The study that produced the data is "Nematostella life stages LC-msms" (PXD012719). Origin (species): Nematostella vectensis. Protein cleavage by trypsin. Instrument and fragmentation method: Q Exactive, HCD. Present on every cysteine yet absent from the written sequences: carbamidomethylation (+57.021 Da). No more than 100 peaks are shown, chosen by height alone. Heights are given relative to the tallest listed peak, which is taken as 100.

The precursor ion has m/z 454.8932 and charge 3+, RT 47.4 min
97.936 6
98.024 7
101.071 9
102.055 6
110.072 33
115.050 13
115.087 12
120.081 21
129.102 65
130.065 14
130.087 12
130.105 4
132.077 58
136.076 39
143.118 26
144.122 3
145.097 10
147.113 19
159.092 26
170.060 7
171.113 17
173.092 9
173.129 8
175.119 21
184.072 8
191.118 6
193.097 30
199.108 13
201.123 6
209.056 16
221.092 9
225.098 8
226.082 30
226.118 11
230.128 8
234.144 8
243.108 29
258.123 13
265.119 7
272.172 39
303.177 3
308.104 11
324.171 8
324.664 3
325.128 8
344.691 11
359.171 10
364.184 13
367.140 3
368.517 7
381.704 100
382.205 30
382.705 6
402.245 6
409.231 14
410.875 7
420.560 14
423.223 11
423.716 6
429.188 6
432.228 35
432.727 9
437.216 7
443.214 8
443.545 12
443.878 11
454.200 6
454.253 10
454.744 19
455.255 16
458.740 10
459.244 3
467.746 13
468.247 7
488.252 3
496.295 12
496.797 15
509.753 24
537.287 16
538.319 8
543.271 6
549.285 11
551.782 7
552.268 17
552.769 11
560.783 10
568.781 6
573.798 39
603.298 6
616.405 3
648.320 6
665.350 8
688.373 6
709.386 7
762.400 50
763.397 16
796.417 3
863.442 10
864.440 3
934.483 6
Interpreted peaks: 381.704 y6^2, 762.400 y6, 272.172 y2, 432.228 y7^2, 110.072 immonium H, 382.205 y6^2+i, 226.082 b2-NH3, 243.108 b2, 159.092 immonium W, 175.119 y1, 552.268 y9-NH3^2, 537.287 y4, 763.397 y6+i, 409.231 y3, 467.746 y8^2, 552.769 y9-NH3^2+i, 423.223 y7-H2O^2, 560.783 y9^2, 863.442 y7, 359.171 internal WAT, 458.740 y8-H2O^2, 101.071 immonium Q, 432.727 y7^2+i, 665.350 y5, 225.098 b2-H2O, 551.782 y9-H2O^2, 468.247 y8^2+i, 429.188 b3, 648.320 y5-NH3, 934.483 y8, 382.705 y6^2+2i, 423.716 y7-NH3^2, 864.440 y7+i, 459.244 y8-H2O^2+i, 324.664 y5-NH3^2
First choice: NQWATPQQHPR, confident, 99%
Error: -0.8 ppm; Share of listed intensity explained: 43%; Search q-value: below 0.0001